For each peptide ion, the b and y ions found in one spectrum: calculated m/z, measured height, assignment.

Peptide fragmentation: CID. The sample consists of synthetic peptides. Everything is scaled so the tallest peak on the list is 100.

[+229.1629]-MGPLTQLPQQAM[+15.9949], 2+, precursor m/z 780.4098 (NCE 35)
237.090 -> I=2 <y2>
361.211 -> I=2 <b1>
365.149 -> I=3 <y3>
418.232 -> I=1 <b2>
590.260 -> I=80 <y5>
628.369 -> I=8 <b4>
703.344 -> I=16 <y6>
729.417 -> I=6 <b5>
831.403 -> I=4 <y7>
857.475 -> I=18 <b6>
932.451 -> I=6 <y8>
970.559 -> I=100 <b7>
1067.612 -> I=1 <b8>
1142.587 -> I=1 <y10>
1195.671 -> I=6 <b9>
1199.609 -> I=3 <y11>
1323.729 -> I=9 <b10>
1394.766 -> I=3 <b11>

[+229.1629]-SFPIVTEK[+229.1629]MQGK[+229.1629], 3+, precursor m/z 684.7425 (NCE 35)
317.202 -> I=16 <b1>
376.276 -> I=7 <y1>
433.297 -> I=14 <y2>
464.271 -> I=24 <b2>
525.331 -> I=23 <y5(2+)>
561.356 -> I=13 <y3>
589.852 -> I=9 <y6(2+)>
640.376 -> I=28 <y7(2+)>
674.407 -> I=10 <b4>
689.910 -> I=6 <y8(2+)>
692.396 -> I=12 <y4>
746.436 -> I=19 <b9(2+)>
773.476 -> I=10 <b5>
794.978 -> I=100 <y10(2+)>
810.465 -> I=16 <b10(2+)>
838.976 -> I=6 <b11(2+)>
868.513 -> I=33 <y11(2+)>
874.524 -> I=4 <b6>
1003.566 -> I=9 <b7>
1049.654 -> I=4 <y5>
1178.697 -> I=1 <y6>
1279.744 -> I=5 <y7>
1360.824 -> I=1 <b8>
1378.813 -> I=2 <y8>

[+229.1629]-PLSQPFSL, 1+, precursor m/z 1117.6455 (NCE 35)
440.307 -> I=20 <b2>
463.255 -> I=2 <y4>
527.339 -> I=22 <b3>
655.398 -> I=100 <b4>
752.450 -> I=4 <b5>
899.519 -> I=26 <b6>
986.551 -> I=40 <b7>

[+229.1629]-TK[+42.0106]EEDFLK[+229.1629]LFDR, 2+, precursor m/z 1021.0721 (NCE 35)
331.218 -> I=3 <b1>
437.214 -> I=2 <y3>
501.323 -> I=8 <b2>
550.298 -> I=6 <y4>
584.358 -> I=7 <y7(2+)>
630.366 -> I=18 <b3>
641.871 -> I=3 <y8(2+)>
706.393 -> I=4 <y9(2+)>
746.427 -> I=12 <b8(2+)>
759.409 -> I=16 <b4>
770.914 -> I=2 <y10(2+)>
802.969 -> I=14 <b9(2+)>
855.967 -> I=13 <y11(2+)>
874.436 -> I=100 <b5>
876.503 -> I=10 <b10(2+)>
907.556 -> I=12 <y5>
934.016 -> I=78 <b11(2+)>
1021.504 -> I=1 <b6>
1134.588 -> I=8 <b7>
1167.709 -> I=78 <y7>
1282.736 -> I=14 <y8>
1411.778 -> I=11 <y9>
1491.846 -> I=9 <b8>
1540.821 -> I=7 <y10>
1604.930 -> I=4 <b9>
1710.926 -> I=9 <y11>
1751.998 -> I=2 <b10>
1867.025 -> I=40 <b11>

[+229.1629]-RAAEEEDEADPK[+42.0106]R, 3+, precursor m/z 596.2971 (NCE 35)
175.119 -> I=1 <y1>
329.198 -> I=2 <b4(2+)>
393.719 -> I=4 <b5(2+)>
442.277 -> I=45 <y3>
458.240 -> I=3 <b6(2+)>
515.754 -> I=32 <b7(2+)>
557.304 -> I=2 <y4>
580.275 -> I=7 <b8(2+)>
615.794 -> I=4 <b9(2+)>
628.341 -> I=3 <y5>
673.307 -> I=100 <b10(2+)>
757.384 -> I=5 <y6>
806.886 -> I=2 <b12(2+)>
872.411 -> I=2 <y7>

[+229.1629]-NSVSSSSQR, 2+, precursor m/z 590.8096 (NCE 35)
175.119 -> I=30 <y1>
239.124 -> I=5 <y4(2+)>
282.640 -> I=1 <y5(2+)>
303.178 -> I=5 <y2>
344.213 -> I=35 <b1>
390.210 -> I=18 <y3>
419.207 -> I=7 <y8(2+)>
431.245 -> I=89 <b2>
477.242 -> I=38 <y4>
530.314 -> I=95 <b3>
564.274 -> I=62 <y5>
617.346 -> I=53 <b4>
651.306 -> I=74 <y6>
704.378 -> I=82 <b5>
750.374 -> I=42 <y7>
791.410 -> I=62 <b6>
837.406 -> I=82 <y8>
878.442 -> I=53 <b7>
1006.500 -> I=100 <b8>

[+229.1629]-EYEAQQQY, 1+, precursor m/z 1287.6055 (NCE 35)
359.213 -> I=4 <b1>
522.276 -> I=28 <b2>
637.294 -> I=1 <y5>
651.319 -> I=100 <b3>
722.356 -> I=61 <b4>
850.414 -> I=93 <b5>
929.400 -> I=3 <y7>
978.473 -> I=79 <b6>
1106.532 -> I=55 <b7>

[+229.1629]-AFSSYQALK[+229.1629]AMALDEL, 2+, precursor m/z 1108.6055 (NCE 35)
448.276 -> I=2 <b2>
535.308 -> I=3 <b3>
560.293 -> I=1 <y5>
622.340 -> I=5 <b4>
727.924 -> I=29 <b9(2+)>
762.370 -> I=2 <y7>
763.443 -> I=29 <b10(2+)>
785.403 -> I=3 <b5>
828.963 -> I=41 <b11(2+)>
841.455 -> I=1 <y13(2+)>
864.481 -> I=45 <b12(2+)>
913.462 -> I=11 <b6>
921.023 -> I=30 <b13(2+)>
978.537 -> I=100 <b14(2+)>
984.499 -> I=12 <b7>
1043.058 -> I=57 <b15(2+)>
1097.583 -> I=3 <b8>
1119.628 -> I=6 <y8>
1232.712 -> I=5 <y9>
1303.749 -> I=5 <y10>
1431.808 -> I=3 <y11>
1454.841 -> I=5 <b9>
1525.878 -> I=3 <b10>
1594.871 -> I=2 <y12>
1656.918 -> I=2 <b11>
1681.903 -> I=1 <y13>
1727.955 -> I=1 <b12>
1768.935 -> I=3 <y14>
1916.004 -> I=2 <y15>

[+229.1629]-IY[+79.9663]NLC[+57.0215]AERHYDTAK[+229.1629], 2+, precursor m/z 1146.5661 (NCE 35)
376.276 -> I=17 <y1>
447.313 -> I=13 <y2>
548.361 -> I=100 <y3>
586.284 -> I=4 <b2>
663.387 -> I=16 <y4>
700.327 -> I=6 <b3>
733.844 -> I=6 <b9(2+)>
796.906 -> I=3 <y11(2+)>
813.411 -> I=7 <b4>
815.376 -> I=2 <b10(2+)>
826.451 -> I=21 <y5>
853.928 -> I=2 <y12(2+)>
872.889 -> I=8 <b11(2+)>
958.932 -> I=29 <b13(2+)>
963.510 -> I=29 <y6>
973.442 -> I=9 <b5>
975.443 -> I=10 <y13(2+)>
1044.479 -> I=12 <b6>
1119.611 -> I=42 <y7>
1173.521 -> I=27 <b7>
1248.653 -> I=5 <y8>
1319.691 -> I=9 <y9>
1329.622 -> I=13 <b8>
1466.681 -> I=7 <b9>
1479.721 -> I=6 <y10>
1592.805 -> I=5 <y11>
1629.745 -> I=9 <b10>
1706.848 -> I=1 <y12>
1744.772 -> I=86 <b11>
1916.856 -> I=5 <b13>
1949.878 -> I=2 <y13>